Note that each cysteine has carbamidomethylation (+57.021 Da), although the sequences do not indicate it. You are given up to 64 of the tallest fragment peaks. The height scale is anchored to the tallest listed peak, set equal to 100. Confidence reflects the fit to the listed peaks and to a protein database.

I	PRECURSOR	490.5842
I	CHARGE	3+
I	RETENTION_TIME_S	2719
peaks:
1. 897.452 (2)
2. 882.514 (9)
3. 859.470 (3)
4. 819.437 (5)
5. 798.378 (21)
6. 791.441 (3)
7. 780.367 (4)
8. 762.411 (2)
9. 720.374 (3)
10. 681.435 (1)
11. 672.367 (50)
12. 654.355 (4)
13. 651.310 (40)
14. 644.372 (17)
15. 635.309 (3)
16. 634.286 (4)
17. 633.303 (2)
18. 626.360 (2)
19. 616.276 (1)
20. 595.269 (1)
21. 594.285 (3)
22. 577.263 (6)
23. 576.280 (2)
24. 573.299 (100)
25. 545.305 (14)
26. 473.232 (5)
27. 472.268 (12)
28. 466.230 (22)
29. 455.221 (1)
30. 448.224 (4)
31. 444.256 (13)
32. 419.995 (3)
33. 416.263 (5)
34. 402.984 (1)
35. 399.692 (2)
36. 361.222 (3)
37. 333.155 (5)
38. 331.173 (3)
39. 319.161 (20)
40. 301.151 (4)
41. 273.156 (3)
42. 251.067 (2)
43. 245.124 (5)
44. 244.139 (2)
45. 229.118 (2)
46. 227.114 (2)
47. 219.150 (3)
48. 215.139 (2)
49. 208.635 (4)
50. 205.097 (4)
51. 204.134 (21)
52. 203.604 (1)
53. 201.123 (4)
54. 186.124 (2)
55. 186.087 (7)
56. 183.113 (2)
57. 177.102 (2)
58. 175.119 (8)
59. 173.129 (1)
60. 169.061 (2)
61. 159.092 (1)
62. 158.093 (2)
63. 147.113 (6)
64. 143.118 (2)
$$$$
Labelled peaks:
147.11: y1
204.13: y2
319.16: y3
466.23: y4
594.29: y5
651.31: y6
798.38: y7
399.69: y7^2
897.45: y8
244.14: b2
331.17: b3
444.26: b4
573.30: b5
672.37: b6
819.44: b7
186.12: y2-H2O
301.15: y3-H2O
577.26: y5-NH3
634.29: y6-NH3
227.11: b2-NH3
654.36: b6-H2O
416.26: a4
545.31: a5
644.37: a6
791.44: a7
158.09: int(GQ-CO)
173.13: int(SI-CO)
177.10: int(FG-CO)
183.11: int(SI-H2O)
186.09: int(GQ)
201.12: int(SI)
205.10: int(FG)
229.12: int(EV)
333.16: int(FGQ)
Best match: SRSIEVFGQFN(deam)GK
Match probability: 99%
Other candidates: none found
Calculated mass: 1468.7310 Da
Mass error: -0.2 ppm
Intensity explained: 81%
Bond coverage: 11 of 12
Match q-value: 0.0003
Protein: Complement component C9 (C9, P02748)
Position in protein: 64-76
Protein's organism: Homo sapiens
Precursor neutral mass: 1468.731 Da

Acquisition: Sampled organism(s): Homo sapiens. Recorded for this sample: material: laser-microdissected glomeruli (FFPE kidney biopsy); clinical group: C3 glomerulonephritis. Enzyme used for proteolysis: trypsin.